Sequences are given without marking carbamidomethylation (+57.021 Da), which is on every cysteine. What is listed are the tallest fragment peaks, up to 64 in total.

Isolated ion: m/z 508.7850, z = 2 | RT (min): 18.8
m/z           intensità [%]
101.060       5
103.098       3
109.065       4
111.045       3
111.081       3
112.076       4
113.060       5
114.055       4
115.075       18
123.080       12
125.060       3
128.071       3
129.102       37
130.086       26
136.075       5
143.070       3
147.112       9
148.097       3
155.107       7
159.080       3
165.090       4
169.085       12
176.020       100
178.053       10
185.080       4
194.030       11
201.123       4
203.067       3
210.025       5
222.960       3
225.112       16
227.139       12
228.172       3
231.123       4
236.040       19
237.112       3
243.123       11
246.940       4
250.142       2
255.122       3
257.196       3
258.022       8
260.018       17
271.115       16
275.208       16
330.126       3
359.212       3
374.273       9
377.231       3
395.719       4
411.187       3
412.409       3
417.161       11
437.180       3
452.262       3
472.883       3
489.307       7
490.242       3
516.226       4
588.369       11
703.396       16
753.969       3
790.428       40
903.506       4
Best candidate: (+42.01)-ALSDVDVKK
Confidence: 0.99
Modified residues: acetylation on the N-terminus; Calculated mass: 1015.5550 Da; Backbone bonds with an ion: 8 of 8; Protein: V-type proton ATPase subunit E 2 (ATP6V1E2, Q96A05); Position in protein: 2-10; Neutral mass: 1015.555 Da
Peak annotations: 114.055 (b1) | 129.102 (y1-H2O) | 130.086 (y1-NH3) | 147.112 (y1) | 227.139 (b2) | 257.196 (y2-H2O) | 275.208 (y2) | 374.273 (y3) | 395.719 (y7++) | 411.187 (b4-H2O) | 417.161 (internal-SDVD) | 452.262 (y8++) | 489.307 (y4) | 588.369 (y5) | 703.396 (y6) | 790.428 (y7) | 903.506 (y8)

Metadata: The specimen is from Homo sapiens. The sample: material: ejaculated spermatozoa. Peptides were produced with trypsin as the protease. The method of fragmentation was HCD.